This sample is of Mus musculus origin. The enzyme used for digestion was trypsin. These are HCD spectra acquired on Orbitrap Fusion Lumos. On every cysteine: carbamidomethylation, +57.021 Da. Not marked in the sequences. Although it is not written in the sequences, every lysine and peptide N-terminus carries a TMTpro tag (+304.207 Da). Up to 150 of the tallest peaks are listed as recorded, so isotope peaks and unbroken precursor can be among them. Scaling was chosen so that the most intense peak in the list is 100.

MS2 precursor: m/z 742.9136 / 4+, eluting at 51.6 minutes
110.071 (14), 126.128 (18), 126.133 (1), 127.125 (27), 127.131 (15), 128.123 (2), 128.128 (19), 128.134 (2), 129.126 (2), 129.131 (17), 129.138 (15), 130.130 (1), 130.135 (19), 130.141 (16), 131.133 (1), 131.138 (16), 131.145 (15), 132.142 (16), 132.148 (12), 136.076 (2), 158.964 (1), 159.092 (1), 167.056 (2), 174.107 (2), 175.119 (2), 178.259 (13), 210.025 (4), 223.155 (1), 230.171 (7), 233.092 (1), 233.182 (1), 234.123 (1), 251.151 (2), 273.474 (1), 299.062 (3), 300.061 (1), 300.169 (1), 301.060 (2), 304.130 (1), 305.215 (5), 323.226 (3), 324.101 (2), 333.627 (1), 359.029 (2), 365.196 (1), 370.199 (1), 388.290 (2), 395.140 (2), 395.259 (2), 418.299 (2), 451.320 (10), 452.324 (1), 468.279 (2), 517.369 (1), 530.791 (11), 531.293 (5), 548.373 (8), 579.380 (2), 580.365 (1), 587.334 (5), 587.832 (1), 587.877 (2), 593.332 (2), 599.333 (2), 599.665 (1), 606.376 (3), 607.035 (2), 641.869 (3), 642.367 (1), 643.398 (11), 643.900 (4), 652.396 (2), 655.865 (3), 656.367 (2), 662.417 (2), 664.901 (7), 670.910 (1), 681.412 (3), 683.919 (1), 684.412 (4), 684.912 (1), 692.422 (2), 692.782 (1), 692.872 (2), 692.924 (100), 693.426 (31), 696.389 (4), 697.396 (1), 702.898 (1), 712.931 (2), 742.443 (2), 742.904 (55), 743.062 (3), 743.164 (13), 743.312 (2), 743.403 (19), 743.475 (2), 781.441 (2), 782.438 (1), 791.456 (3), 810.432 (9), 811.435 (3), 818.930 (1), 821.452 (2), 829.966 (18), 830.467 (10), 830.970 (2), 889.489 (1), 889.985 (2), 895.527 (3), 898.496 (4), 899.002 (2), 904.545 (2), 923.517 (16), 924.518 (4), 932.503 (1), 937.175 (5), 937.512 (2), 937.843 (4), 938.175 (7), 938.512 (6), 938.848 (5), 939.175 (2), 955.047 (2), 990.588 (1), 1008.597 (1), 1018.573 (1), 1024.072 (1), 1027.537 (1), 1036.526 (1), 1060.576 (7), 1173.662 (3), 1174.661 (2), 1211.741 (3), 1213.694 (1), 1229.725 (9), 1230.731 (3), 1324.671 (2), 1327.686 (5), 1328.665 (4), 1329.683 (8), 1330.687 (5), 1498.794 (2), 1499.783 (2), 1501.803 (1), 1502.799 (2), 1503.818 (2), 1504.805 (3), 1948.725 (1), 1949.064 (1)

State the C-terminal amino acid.
K, that is, lysine.

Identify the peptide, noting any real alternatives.
YLDNIHLHPEEEKYQK
Certainty: 99%

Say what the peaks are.
110.07,imm. H
126.13,tag reporter
126.13,tag reporter
127.13,tag reporter
127.13,tag reporter
128.12,tag reporter
128.13,tag reporter
128.13,tag reporter
129.13,tag reporter
129.13,tag reporter
129.14,tag reporter
130.13,tag reporter
130.14,tag reporter
130.14,tag reporter
131.13,tag reporter
131.14,tag reporter
131.15,tag reporter
132.14,tag reporter
132.15,tag reporter
136.08,imm. Y
305.22,whole tag
365.20,internal NIH
451.32,y1
452.32,y1 13C
468.28,b1
530.79,b6²⁺
531.29,b6²⁺ 13C
579.38,y2
587.33,b7²⁺
587.83,b7²⁺ 13C
587.88,y4²⁺
599.33,y9³⁺
599.67,y9³⁺ 13C
643.40,y5-H2O²⁺
643.90,y5-H2O²⁺ 13C
652.40,y5²⁺
655.87,b8²⁺
656.37,b8²⁺ 13C
696.39,b3
697.40,b3 13C
781.44,y7²⁺
782.44,a4
810.43,b4
811.44,b4 13C
821.45,y8-NH3²⁺
829.97,y8²⁺
830.47,y8²⁺ 13C
830.97,y8²⁺ 13C2
889.49,y9-H2O²⁺
889.99,y9-H2O²⁺ 13C
895.53,a5
898.50,y9²⁺
899.00,y9²⁺ 13C
923.52,b5
924.52,b5 13C
955.05,y10²⁺
1060.58,b6
1173.66,b7
1174.66,b7 13C

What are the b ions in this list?
b1, b3, b4, b5, b6, b7 and b8.

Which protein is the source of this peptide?
UBX domain-containing protein 6 (Ubxn6, Q99PL6), residues 181 to 196.

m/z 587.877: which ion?
Peak m/z 587.877 -> y4²⁺: the last 4 residues (KYQK), charge 2+.